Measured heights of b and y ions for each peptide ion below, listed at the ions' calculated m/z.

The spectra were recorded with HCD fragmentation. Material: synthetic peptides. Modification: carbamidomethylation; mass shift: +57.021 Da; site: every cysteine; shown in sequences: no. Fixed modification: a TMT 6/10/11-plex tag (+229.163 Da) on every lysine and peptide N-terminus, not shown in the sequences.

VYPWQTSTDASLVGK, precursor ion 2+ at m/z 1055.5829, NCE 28
329.239 80 b1
376.276 17 y1
433.297 54 y2
492.302 100 b2
532.366 26 y3
589.355 4 b3
645.450 12 y4
732.482 17 y5
761.409 1 y12++
775.434 14 b4
803.519 44 y6
809.936 7 y13++
891.467 21 y14++
903.493 20 b5
918.546 12 y7
1004.540 11 b6
1019.593 13 y8
1091.572 5 b7
1106.625 23 y9
1192.620 3 b8
1207.673 31 y10
1307.647 22 b9
1335.732 14 y11
1378.684 6 b10
1465.716 7 b11
1521.811 8 y12
1578.800 6 b12
1618.864 51 y13
1677.869 9 b13
1734.890 2 b14
1781.927 15 y14

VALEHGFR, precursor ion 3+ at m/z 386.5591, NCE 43
175.119 34 y1
258.638 9 y4++
322.187 6 y2
329.239 76 b1
379.209 45 y3
400.276 100 b2
513.360 21 b3
516.268 13 y4
642.402 5 b4
645.310 3 y5
758.394 1 y6
829.432 1 y7

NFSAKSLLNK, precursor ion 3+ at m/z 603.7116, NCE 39
344.213 55 b1
376.276 100 y1
490.319 68 y2
491.282 27 b2
503.808 32 b5++
547.324 36 b6++
578.314 18 b3
580.892 14 y6++
616.411 18 y7++
649.351 14 b4
659.927 27 y8++
660.408 41 b8++
716.487 14 y4
717.429 36 b9++
733.461 32 y9++
803.519 27 y5

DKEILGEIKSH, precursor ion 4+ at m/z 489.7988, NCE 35
156.077 94 y1
243.109 40 y2
300.687 12 y3++
345.197 7 b1
351.731 5 b2++
357.229 12 y4++
416.252 38 b3++
421.750 1 y5++
450.261 4 y6++
472.794 43 b4++
506.803 2 y7++
529.337 20 b5++
557.847 29 b6++
572.029 100 b9+++
600.367 23 y3
601.039 61 b10+++
622.369 48 b7++
678.911 7 b8++
713.451 2 y4
899.515 3 y6

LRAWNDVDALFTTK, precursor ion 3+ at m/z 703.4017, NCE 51
250.181 12 b2++
285.700 3 b3++
343.254 18 b1
376.276 43 y1
378.740 4 b4++
435.761 14 b5++
477.323 36 y2
493.274 100 b6++
499.355 9 b2
542.809 7 b7++
570.393 4 b3
578.371 28 y3
600.322 49 b8++
635.841 3 b9++
725.440 11 y4
756.472 6 b4
870.515 6 b5
985.542 22 b6
1084.610 2 b7
1199.637 19 b8
1270.674 2 b9

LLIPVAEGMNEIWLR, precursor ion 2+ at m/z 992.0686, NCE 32
175.119 8 y1
288.203 1 y2
343.254 36 b1
456.338 88 b2
474.282 2 y3
569.422 96 b3
587.366 6 y4
666.475 2 b4
707.861 2 y12++
765.544 6 b5
836.581 3 b6
961.492 1 y7
965.623 4 b7
1018.514 10 y8
1022.645 2 b8
1147.556 4 y9
1153.685 1 b9
1218.594 8 y10
1317.662 3 y11
1414.715 100 y12
1509.855 3 b12
1527.799 11 y13
1640.883 12 y14

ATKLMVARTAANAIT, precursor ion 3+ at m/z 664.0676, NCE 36
120.066 13 y1
233.150 7 y2
301.207 9 b1
380.260 7 b3++
402.255 4 b2
436.802 6 b4++
502.322 12 b5++
551.857 15 b6++
715.950 4 b9++
751.468 6 b10++
786.987 13 b11++
844.008 96 b12++
845.498 9 y14++
879.527 100 b13++
888.490 4 y9
936.069 5 b14++
987.558 6 y10
1118.599 4 y11

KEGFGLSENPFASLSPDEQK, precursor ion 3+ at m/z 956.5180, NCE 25
358.739 3 b2++
376.276 24 y1
423.232 12 y5++
466.748 12 y6++
504.334 14 y2
545.837 7 b6++
587.428 4 b1
633.377 17 y3
653.874 19 b8++
710.895 78 b9++
724.385 17 y11++
748.404 7 y4
759.422 18 b10++
832.956 37 b11++
845.457 100 y5
868.475 61 b12++
911.991 45 b13++
932.489 85 y6
968.533 29 b14++
1012.049 61 b15++
1045.573 16 y7
1132.605 34 y8
1203.642 25 y9
1306.741 6 b8
1350.710 7 y10
1420.784 20 b9
1447.763 15 y11

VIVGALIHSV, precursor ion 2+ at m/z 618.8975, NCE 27
205.118 2 y2
329.239 5 b1
342.177 55 y3
442.323 3 b2
455.261 6 y4
516.842 100 b8++
541.391 3 b3
560.358 69 b9++
568.345 2 y5
598.413 1 b4
669.450 11 b5
696.404 1 y7
782.534 36 b6
895.618 66 b7
908.556 2 y9

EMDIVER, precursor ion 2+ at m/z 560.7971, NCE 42
175.119 100 y1
304.162 8 y2
359.213 22 b1
403.230 6 y3
490.253 8 b2
516.314 46 y4
605.280 100 b3
631.341 3 y5
718.364 29 b4
762.381 9 y6
817.433 9 b5
946.475 6 b6

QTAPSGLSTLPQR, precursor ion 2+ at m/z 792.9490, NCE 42
175.119 65 y1
303.178 4 y2
358.229 100 b1
400.230 50 y3
436.253 1 y8++
459.276 75 b2
513.314 18 y4
528.296 1 y10++
530.314 61 b3
614.362 4 y5
627.366 2 b4
701.394 5 y6
714.398 5 b5
771.420 23 b6
814.478 2 y7
871.500 4 y8
884.504 7 b7
958.532 4 y9
971.536 6 b8
1055.584 25 y10
1072.584 4 b9
1126.621 8 y11
1185.668 1 b10
1227.669 8 y12

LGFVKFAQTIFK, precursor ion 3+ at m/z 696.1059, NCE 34
343.254 46 b1
376.276 33 y1
400.276 11 b2
502.339 36 b5++
523.344 69 y2
547.344 10 b3
575.873 54 b6++
611.392 83 b7++
636.428 34 y3
646.413 12 b4
675.421 100 b8++
720.953 24 y8++
725.945 69 b9++
737.476 46 y4
770.487 17 y9++
782.487 47 b10++
844.021 8 y10++
856.021 17 b11++
865.534 26 y5
872.532 47 y11++
936.572 14 y6
1083.640 7 y7

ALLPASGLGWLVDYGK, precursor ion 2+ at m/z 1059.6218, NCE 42
301.207 78 b1
376.276 11 y1
414.291 100 b2
433.297 16 y2
527.375 42 b3
596.361 28 y3
624.428 1 b4
695.465 3 b5
711.387 11 y4
810.456 7 y5
839.519 3 b7
923.540 5 y6
952.603 1 b8
1009.624 3 b9
1109.619 2 y7
1166.641 3 y8
1591.868 2 y13